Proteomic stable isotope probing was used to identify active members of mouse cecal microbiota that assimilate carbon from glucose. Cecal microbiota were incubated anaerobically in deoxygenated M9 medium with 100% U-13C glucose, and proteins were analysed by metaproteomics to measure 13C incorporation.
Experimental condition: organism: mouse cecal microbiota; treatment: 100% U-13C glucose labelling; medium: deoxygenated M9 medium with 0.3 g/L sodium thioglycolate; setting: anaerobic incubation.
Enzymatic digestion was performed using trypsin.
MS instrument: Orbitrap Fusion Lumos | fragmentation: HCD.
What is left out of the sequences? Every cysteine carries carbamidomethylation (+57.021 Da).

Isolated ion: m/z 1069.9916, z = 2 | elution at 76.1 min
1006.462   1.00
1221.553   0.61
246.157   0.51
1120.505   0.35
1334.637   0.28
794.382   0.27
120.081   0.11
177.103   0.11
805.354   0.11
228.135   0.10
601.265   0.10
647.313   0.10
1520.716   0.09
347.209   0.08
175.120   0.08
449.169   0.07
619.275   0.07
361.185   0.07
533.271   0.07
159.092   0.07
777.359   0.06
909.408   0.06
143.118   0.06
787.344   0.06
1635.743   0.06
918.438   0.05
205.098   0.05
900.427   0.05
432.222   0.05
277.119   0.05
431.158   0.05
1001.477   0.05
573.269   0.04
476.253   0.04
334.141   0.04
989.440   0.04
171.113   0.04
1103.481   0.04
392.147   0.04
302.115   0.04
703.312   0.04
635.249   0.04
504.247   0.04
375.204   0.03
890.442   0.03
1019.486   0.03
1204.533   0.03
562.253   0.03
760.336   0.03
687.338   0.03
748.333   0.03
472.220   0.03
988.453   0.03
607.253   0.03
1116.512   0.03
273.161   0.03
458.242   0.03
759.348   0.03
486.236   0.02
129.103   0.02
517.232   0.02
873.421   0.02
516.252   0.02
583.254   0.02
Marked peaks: y1 +R (175.12) | y2 +A (246.16) | y3 +D (361.19) | y4 +A (432.22) | y5 +T (533.27) | y6 +N (647.31) | y7 +F (794.38) | y8 +D (909.41) | y9 +P (1006.46) | y10 +N (1120.51) | y11 +T (1221.55) | y12 +L (1334.64) | y13 +W (1520.72) | y14 +D (1635.74) | b2 +GL (171.11) | b3 +G (228.14) | b4 +F (375.20) | b5 +E (504.25) | b6 +D (619.28) | b7 +W (805.35) | b8 +L (918.44) | b9 +T (1019.49) | y7-NH3 (777.36) | y9-H2O (988.45) | y9-NH3 (989.44) | y10-NH3 (1103.48) | y11-NH3 (1204.53) | b5-H2O (486.24) | b6-H2O (601.27) | b7-H2O (787.34) | b8-H2O (900.43) | b9-H2O (1001.48) | b10-NH3 (1116.51) | a2 (143.12) | a4 (347.21) | a5 (476.25) | a8 (890.44) | internal GF-CO (177.10) | internal GF (205.10) | internal FE (277.12) | internal DW (302.12) | internal GFE (334.14) | internal FED (392.15) | internal EDW (431.16) | internal GFED (449.17) | imm. F (120.08) | imm. W (159.09)
Likeliest peptide: GLGFEDWLTNPDFNTADAR
Estimated confidence: confident
Modified residues: none; Chemical formula: C95H135N25O32; Calculated monoisotopic mass: 2137.9705 Da; Precursor error: -0.9 ppm; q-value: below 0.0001